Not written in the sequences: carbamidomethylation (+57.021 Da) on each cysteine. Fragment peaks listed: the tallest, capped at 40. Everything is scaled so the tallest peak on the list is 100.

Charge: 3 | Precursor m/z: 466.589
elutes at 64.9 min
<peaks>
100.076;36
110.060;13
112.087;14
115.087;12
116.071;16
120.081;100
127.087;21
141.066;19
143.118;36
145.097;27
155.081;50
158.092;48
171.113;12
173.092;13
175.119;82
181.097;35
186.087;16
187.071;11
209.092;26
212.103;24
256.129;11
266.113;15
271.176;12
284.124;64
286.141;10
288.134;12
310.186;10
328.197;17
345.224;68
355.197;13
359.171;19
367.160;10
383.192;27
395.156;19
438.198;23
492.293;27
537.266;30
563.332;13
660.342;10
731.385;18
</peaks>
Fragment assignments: 175.119 [y1 +R], 345.224 [y3 +GL], 492.293 [y4 +F], 563.332 [y5 +A], 173.092 [b2 +AT], 438.198 [b5 +PGE(-h2o)], 537.266 [b6 +V], 158.092 [y1-NH3], 271.176 [y2-NH3], 328.197 [y3-NH3], 660.342 [y6-NH3], 731.385 [y7-NH3], 155.081 [b2-H2O], 145.097 [a2], 143.118 [int(GL-CO)], 171.113 [int(GL)], 186.087 [int(AN)], 256.129 [int(TPG)], 266.113 [int(PGE(-h2o))], 367.160 [int(TPGE(-h2o))], 112.087 [immonium R-NH3], 120.081 [immonium F]
Assignment: ATPGE(-h2o)VLANAFGLR, toss-up, 50%; AT(-h2o)PGEVLANAFGLR, long shot, 35%
Observed mass: 1396.745 Da

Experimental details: Proteins were subjected to digestion with trypsin. The data were collected using HCD fragmentation.